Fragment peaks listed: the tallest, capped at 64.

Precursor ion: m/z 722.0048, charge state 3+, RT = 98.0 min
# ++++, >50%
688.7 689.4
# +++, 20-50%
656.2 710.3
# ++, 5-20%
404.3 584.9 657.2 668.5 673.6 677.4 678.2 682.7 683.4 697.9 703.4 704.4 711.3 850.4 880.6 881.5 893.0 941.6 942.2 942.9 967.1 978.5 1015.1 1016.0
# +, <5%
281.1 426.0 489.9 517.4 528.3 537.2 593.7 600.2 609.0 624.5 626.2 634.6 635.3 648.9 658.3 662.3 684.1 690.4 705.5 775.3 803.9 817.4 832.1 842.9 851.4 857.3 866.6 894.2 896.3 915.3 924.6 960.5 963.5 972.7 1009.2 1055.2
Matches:
1. QLS[Phospho]PES[Phospho]LGTLQFGELSLGK [85%]
2. QLS[Phospho]PESLGT[Phospho]LQFGELSLGK [15%]
The site of the modification is ambiguous.
Mass error: +1.1 ppm | Matched intensity: 29% | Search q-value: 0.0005 | Source protein: Microtubule-associated protein 1A (Map1a, Q9QYR6) | Protein positions: 1203-1221 | Organism: Mus musculus | Observed mass: 2162.993 Da
Identified fragments (top candidate):
- p-H3PO4^3, 689.4
- y7, 703.4
- b10-H2O^2, 584.9
- y8, 850.4
- y9, 978.5
- y4, 404.3
- y8 isotope, 851.4
- y5, 517.4
- b5, 635.3
- b7-H3PO4, 817.4
- y9^2, 489.9
- b7, 915.3

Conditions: The origin of the sample is Mus musculus. Conditions of this sample: material: hippocampus; time: 9 months of age; extract: TiO2-enriched phosphopeptides. Digest: trypsin. Precursors were fragmented using CID; instrument: LTQ Orbitrap Elite. The fragment scans are low resolution (about ±0.5 m/z).